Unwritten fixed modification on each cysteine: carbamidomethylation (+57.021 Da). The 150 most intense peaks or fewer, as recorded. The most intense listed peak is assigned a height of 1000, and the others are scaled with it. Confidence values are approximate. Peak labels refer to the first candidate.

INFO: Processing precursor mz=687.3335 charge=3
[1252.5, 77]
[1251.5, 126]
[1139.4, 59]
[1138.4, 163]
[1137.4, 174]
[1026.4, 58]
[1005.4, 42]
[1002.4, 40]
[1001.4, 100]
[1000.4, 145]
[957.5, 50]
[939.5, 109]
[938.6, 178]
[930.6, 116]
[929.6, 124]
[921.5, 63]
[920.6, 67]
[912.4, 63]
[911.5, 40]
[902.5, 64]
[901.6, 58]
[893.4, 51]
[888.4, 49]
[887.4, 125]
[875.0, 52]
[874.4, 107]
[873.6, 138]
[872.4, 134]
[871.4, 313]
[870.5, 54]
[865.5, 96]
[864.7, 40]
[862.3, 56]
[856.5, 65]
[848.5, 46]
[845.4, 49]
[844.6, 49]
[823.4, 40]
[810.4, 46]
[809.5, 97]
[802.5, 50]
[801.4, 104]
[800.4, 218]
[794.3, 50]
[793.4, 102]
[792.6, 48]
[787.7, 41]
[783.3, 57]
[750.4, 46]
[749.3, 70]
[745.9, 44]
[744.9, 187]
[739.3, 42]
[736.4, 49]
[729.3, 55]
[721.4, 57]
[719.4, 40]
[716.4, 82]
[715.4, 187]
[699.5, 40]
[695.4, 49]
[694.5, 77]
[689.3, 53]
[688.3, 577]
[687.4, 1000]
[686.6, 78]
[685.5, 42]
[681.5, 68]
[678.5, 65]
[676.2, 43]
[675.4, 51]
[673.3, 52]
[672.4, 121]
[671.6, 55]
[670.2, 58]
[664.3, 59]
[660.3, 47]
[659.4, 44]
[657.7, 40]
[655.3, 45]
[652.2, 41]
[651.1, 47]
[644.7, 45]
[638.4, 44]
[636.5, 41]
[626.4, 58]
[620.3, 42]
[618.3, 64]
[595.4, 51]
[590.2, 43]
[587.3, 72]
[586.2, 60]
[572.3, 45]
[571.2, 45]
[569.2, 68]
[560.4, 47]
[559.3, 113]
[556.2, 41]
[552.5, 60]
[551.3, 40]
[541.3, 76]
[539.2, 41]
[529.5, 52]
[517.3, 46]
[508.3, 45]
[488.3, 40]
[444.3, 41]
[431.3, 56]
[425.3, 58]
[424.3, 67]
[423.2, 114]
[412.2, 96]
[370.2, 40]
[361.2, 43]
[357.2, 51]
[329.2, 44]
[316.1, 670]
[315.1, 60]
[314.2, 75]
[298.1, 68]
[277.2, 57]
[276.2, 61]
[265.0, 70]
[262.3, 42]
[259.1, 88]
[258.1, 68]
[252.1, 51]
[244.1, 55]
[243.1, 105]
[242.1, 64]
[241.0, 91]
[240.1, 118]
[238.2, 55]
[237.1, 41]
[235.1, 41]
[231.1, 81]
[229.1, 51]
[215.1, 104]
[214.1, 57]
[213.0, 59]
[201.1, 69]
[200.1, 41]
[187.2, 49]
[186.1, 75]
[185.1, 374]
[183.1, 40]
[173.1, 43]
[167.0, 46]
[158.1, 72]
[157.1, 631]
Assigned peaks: 157.1 = a2, 185.1 = y1 or b2, 298.1 = y2-H2O, 314.2 = b3, 316.1 = y2, 431.3 = y3, 559.3 = y4, 560.4 = y4 iso1, 569.2 = y9++, 595.4 = b10++, 626.4 = y10++, 672.4 = y5, 681.5 = parent-H2O+++, 694.5 = y11++, 744.9 = y12++, 783.3 = y6-NH3, 800.4 = y6, 801.4 = y6 iso1, 809.5 = b7 or y13++, 871.4 = y7, 872.4 = y7 iso1, 874.4 = y14++, 929.6 = b16-H2O++ or y15-H2O++, 938.6 = y15++ or b16++, 1000.4 = y8, 1001.4 = y8 iso1, 1137.4 = y9, 1251.5 = y10, 1252.5 = y10 iso1
Match: ALEEETK(+8)NHEAQIQDMR(+10)
Estimated probability: 99%
Mods: a heavy SILAC label on K7 and a heavy SILAC label on R17 | Chemical formula: C71[13C]12H136N20[15N]6O32S | Mass error: +1.3 ppm | Intensity explained: 35% | Bond coverage: 12 of 16 | From protein: Myosin-10 (MYH10, P35580) | Residues: 1182-1198 | Protein's organism: Homo sapiens | Precursor neutral mass: 2058.979 Da

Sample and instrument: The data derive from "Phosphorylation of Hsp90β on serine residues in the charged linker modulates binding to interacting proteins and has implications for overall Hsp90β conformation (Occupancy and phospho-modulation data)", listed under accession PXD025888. The sample was sourced from Homo sapiens. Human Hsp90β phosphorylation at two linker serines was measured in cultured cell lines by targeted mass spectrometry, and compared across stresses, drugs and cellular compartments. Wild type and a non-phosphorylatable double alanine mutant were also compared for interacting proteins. Instrument of acquisition: Orbitrap Fusion. Fragment tolerance: 0.5 m/z.